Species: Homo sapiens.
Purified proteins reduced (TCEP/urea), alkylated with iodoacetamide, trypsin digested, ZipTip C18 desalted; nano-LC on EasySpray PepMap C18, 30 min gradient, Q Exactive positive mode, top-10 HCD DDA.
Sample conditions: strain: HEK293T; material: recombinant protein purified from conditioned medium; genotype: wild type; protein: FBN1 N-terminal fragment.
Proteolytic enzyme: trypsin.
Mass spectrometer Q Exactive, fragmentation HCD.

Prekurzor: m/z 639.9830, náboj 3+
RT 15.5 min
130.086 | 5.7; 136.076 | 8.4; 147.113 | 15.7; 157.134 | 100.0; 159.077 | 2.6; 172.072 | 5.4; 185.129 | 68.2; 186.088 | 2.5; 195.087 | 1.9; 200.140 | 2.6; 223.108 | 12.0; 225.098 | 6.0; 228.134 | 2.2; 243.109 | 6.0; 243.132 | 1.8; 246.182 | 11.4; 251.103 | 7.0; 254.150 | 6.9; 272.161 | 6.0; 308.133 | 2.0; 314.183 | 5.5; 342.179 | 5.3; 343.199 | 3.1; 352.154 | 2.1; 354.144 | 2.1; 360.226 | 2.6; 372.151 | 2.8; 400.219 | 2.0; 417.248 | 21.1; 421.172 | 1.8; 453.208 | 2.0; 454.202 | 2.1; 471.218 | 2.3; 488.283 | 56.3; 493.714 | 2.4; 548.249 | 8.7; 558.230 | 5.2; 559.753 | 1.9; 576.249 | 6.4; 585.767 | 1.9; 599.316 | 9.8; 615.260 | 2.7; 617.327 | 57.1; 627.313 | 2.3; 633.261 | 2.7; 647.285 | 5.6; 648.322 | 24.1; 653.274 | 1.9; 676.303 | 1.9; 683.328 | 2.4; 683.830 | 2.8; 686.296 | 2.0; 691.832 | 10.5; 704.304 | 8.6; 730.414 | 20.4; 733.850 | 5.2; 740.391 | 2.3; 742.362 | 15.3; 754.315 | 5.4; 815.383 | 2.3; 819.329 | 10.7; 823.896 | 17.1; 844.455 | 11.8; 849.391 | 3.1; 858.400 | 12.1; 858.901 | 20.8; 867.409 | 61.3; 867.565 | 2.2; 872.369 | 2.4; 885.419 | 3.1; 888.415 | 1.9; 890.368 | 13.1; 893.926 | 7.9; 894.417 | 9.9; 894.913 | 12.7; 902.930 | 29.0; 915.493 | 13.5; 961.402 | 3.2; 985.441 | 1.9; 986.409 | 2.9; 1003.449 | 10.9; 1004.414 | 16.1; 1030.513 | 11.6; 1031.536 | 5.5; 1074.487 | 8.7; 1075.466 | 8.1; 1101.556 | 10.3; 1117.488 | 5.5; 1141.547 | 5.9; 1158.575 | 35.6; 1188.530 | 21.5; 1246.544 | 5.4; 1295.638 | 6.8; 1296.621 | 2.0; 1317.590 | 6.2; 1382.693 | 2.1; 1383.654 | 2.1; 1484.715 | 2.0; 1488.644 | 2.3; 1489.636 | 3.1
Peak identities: 147.113 y1 +K | 246.182 y2 +V | 360.226 y3 +N | 417.248 y4 +G | 488.283 y5 +A | 617.327 y6 +E | 730.414 y7 +L | 844.455 y8 +N | 915.493 y9 +A | 1030.513 y10 +D | 1101.556 y11 +A | 1158.575 y12 +G | 1295.638 y13 +H | 648.322 y13^2+ | 691.832 y14^2+ +S | 742.362 y15^2+ +T | 823.896 y16^2+ +Y | 867.409 y17^2+ +S | 902.930 y18^2+ +A | 185.129 b2 +LA | 272.161 b3 +S | 888.415 b9 | 1003.449 b10 +D | 1074.487 b11 +A | 1188.530 b12 +N | 130.086 y1-NH3 | 343.199 y3-NH3 | 400.219 y4-NH3 | 599.316 y6-H2O | 1141.547 y12-NH3 | 683.328 y14-NH3^2+ | 733.850 y15-NH3^2+ | 815.383 y16-NH3^2+ | 858.400 y17-H2O^2+ | 858.901 y17-NH3^2+ | 893.926 y18-H2O^2+ | 894.417 y18-NH3^2+ | 254.150 b3-H2O | 985.441 b10-H2O | 585.767 b12-H2O^2+ | 157.134 a2 | 159.077 internal AS | 172.072 internal GN | 186.088 internal AN | 195.087 internal HG | 200.140 internal NL-CO | 223.108 internal SY-CO | 225.098 internal SH | 228.134 internal NL | 243.109 internal AGN | 243.132 internal LE | 251.103 internal SY | 342.179 internal AGNV | 352.154 internal SYT | 372.151 internal ADAN | 136.076 imm(Y) | 683.830 y14-NH3^2+ iso1 | 894.913 y18-NH3^2+ iso1
Top candidate: LASYTSHGADANLEAGNVK
Confidence: near certain
Other contenders: none in contention
Mods: none
Molecular formula: C81H128N24O30
Precursor mass error: +2.3 ppm
Intensity explained: 82%
Cleavages seen: 18 of 18
Protein: Fibrillin-1 (FBN1, P35555)
Location: 17-35